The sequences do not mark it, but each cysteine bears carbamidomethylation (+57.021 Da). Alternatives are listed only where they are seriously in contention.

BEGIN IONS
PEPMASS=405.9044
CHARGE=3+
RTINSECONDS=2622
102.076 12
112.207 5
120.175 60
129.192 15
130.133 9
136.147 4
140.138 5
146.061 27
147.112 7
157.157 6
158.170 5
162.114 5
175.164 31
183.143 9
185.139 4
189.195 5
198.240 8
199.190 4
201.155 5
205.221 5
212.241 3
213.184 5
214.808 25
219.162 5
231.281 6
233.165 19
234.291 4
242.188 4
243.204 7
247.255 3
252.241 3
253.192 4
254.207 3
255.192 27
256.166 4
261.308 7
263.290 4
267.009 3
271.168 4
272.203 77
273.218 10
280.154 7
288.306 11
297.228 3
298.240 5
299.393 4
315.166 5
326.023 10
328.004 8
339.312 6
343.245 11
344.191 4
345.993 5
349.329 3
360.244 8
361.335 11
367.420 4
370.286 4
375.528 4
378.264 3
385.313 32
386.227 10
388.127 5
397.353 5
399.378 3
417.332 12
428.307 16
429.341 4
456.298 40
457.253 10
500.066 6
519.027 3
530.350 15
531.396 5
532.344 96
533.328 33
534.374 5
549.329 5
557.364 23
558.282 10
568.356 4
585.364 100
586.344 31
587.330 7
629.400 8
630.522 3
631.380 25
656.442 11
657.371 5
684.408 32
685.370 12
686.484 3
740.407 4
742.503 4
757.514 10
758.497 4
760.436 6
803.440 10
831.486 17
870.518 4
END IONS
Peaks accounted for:
y6	760.436
Top candidate: RWIEVFIPR (confidence 0.60)
Neutral mass: 1214.691 Da

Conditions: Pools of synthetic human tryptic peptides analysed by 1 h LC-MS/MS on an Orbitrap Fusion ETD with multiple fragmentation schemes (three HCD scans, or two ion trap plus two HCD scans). Recorded for this sample: run type: standard. The experiment used HCD for fragmentation. Source: synthetic peptides.